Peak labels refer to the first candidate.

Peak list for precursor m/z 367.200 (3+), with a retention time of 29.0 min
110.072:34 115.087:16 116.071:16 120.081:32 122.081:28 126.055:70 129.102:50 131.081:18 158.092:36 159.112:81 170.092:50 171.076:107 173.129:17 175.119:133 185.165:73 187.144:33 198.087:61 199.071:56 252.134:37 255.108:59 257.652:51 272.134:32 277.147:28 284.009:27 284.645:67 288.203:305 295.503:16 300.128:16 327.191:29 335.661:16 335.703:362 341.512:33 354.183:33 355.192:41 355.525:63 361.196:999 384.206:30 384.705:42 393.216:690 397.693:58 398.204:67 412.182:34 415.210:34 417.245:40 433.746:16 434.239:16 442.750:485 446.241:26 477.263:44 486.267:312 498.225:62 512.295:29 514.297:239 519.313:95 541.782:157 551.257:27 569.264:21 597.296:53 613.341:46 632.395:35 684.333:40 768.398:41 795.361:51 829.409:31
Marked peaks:
175.119: y1
288.203: y2
417.245: y3
514.297: y4
257.652: y4²⁺
335.703: y5²⁺
393.216: y6²⁺
442.750: y7²⁺
295.503: y7³⁺
486.267: y8²⁺
158.092: y1-NH3
327.191: y5-NH3²⁺
768.398: y6-NH3
384.206: y6-H2O²⁺
384.705: y6-NH3²⁺
433.746: y7-H2O²⁺
434.239: y7-NH3²⁺
477.263: y8-H2O²⁺
198.087: b2-H2O
199.071: b2-NH3
412.182: b4-H2O
569.264: b5-NH3
284.645: b5-H2O²⁺
795.361: b7-NH3
397.693: b7-H2O²⁺
361.196: precursor-H2O³⁺
272.134: internal DR
Assignment: QSVDRPELR (confidence 0.99)
Mods: none | Molecular formula: C45H78N16O16 | Species: Homo sapiens | Observed mass: 1098.578 Da | Residues whose order the peaks leave open: none

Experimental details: Sample origin: Homo sapiens. Protease used: trypsin. The data were collected using HCD fragmentation.